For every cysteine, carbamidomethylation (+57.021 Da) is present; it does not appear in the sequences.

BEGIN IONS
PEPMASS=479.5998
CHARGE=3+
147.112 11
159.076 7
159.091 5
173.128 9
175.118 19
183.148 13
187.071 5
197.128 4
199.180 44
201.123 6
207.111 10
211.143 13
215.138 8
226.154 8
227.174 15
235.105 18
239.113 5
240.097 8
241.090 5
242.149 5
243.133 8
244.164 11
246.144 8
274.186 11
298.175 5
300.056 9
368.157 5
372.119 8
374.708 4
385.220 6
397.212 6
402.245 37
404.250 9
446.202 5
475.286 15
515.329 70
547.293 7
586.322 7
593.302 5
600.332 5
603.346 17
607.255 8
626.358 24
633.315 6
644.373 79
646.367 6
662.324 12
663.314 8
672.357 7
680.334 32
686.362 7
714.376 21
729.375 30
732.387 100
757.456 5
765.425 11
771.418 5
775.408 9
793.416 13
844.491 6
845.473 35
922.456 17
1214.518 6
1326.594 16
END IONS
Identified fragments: 175.118 = y1, 226.154 = b2, 274.186 = y2, 368.157 = HTE internal, 385.220 = y3-NH3, 397.212 = b7++, 402.245 = y3, 515.329 = y4, 593.302 = b5, 626.358 = y5-H2O, 644.373 = y5, 662.324 = b6-H2O, 663.314 = b6-NH3, 680.334 = b6, 757.456 = y6, 765.425 = a7, 775.408 = b7-H2O, 793.416 = b7, 844.491 = y7, 922.456 = b8
Possible sequences: {"KPHTESLELQVR": 0.99}
Molecular formula: C62H105N19O20
Calculated monoisotopic mass: 1435.7783 Da
Precursor error: -0.5 ppm
Matched intensity: 41%
Bond coverage: 8 of 11
Species: Homo sapiens
Neutral mass: 1435.778 Da
Order not fixed by the main ion series: K1-P2, H3-E5

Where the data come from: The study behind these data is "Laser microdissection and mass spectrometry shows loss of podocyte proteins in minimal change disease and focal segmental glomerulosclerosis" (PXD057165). Material from Homo sapiens was analysed. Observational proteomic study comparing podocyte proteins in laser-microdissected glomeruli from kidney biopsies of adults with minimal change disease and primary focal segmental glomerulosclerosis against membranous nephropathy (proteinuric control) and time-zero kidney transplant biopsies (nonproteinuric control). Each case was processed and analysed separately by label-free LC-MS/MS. FFPE kidney sections on PEN slides, deparaffinized; glomeruli laser-microdissected; proteins extracted by heating at 98°C in Tris/zwittergent, reduced with TCEP, alkylated with iodoacetamide, digested with trypsin/LysC; label-free LC-MS/MS on Q Exactive. Recorded for this sample: material: kidney glomeruli (laser-microdissected, FFPE biopsy); clinical group: control (time zero kidney transplant). Protein cleavage by trypsin. Spectrometer: Q Exactive.